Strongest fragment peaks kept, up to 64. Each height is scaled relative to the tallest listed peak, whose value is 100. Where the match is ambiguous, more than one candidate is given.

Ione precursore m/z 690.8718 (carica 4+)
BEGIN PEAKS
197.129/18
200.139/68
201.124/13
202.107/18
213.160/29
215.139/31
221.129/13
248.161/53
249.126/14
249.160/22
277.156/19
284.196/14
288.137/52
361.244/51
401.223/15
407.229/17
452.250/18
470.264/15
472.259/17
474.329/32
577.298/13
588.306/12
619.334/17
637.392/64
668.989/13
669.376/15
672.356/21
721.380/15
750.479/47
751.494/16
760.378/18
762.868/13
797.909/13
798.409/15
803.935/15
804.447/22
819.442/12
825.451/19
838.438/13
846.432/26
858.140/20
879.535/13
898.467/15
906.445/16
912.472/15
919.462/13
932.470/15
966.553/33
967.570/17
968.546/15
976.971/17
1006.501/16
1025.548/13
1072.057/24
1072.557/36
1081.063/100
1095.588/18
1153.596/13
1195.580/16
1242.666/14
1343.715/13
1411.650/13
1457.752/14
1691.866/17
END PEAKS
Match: GMVLAKPGTITPHNTFESELYILTK, firm
Modified residues: none | Theoretical neutral mass: 2759.4568 Da | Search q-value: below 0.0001 | From protein: Elongation factor Tu, chloroplastic (tufA, D1J725) | Protein positions: 300-324
Fragment ions: 248.161: y2 | 361.244: y3 | 474.329: y4 | 637.392: y5 | 750.479: y6 | 966.553: y8 | 1095.588: y9 | 1242.666: y10 | 1343.715: y11 | 672.356: y11++ | 1457.752: y12 | 797.909: y13++ | 1691.866: y14 | 846.432: y14++ | 1081.063: y19++ | 858.140: y23+++ | 288.137: b3 | 401.223: b4 | 472.259: b5 | 838.438: b23+++ | 1072.057: y19-H2O++ | 1072.557: y19-NH3++ | 932.470: b18-H2O++ | 197.129: TI-H2O internal | 200.139: AK internal | 213.160: VL internal | 215.139: TI internal | 249.160: LY-CO internal | 277.156: LY internal | 284.196: VLA internal | 470.264: PGTIT internal | 798.409: y13++ 13C

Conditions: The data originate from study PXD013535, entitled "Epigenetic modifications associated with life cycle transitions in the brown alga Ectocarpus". The sample was obtained from Ectocarpus siliculosus. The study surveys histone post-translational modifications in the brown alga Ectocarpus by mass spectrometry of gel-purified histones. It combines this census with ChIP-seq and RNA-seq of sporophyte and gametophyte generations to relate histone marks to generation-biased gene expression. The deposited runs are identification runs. Experimental condition: strain: Ec32; material: histones from isolated nuclei; extract: acid-extracted histones, SDS-PAGE gel band, protease digest. The proteins had been digested by trypsin. Instrument used: Q Exactive HF-X. Fragmentation used: HCD.